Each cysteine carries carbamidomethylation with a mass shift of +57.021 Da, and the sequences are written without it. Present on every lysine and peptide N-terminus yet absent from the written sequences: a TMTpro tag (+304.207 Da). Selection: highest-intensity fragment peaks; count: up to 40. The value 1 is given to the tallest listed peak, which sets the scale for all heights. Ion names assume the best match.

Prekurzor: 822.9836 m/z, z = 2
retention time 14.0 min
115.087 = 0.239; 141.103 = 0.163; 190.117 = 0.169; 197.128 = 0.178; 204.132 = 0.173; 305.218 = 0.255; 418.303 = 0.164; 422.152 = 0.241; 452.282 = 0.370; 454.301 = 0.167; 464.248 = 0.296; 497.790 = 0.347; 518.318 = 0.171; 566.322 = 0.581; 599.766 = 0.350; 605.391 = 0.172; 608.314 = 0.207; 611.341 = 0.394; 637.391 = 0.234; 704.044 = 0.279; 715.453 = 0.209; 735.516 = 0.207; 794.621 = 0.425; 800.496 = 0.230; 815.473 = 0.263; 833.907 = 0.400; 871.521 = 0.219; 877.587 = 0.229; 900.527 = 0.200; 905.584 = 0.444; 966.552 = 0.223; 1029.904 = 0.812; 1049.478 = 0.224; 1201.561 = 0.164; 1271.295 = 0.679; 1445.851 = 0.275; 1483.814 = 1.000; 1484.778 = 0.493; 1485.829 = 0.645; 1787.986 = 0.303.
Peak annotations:
464.248 y4
966.552 y8
452.282 b1
566.322 b2
905.584 b5
877.587 a5
Leading candidate: FNILILYSTTR
Estimated confidence: strong, 90%
PTMs: only the fixed ones | Elemental formula: C71[13C]7H126N16[15N]2O20 | Theoretical neutral mass: 1643.9571 Da | Matched intensity: 17% | Cleavages seen: 5 of 10 | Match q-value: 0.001 | Species: Homo sapiens | Order not shown by the fragments: L6-Y7, S8-R11

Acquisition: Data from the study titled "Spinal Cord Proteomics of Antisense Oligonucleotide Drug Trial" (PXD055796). Taxonomy: Homo sapiens. Conditions of this sample: run type: fraction series; material: spinal cord tissue; extract: high-pH reversed-phase peptide fraction; fraction: 54. The peptides result from digestion with trypsin. Run on Orbitrap Astral, fragmented with HCD.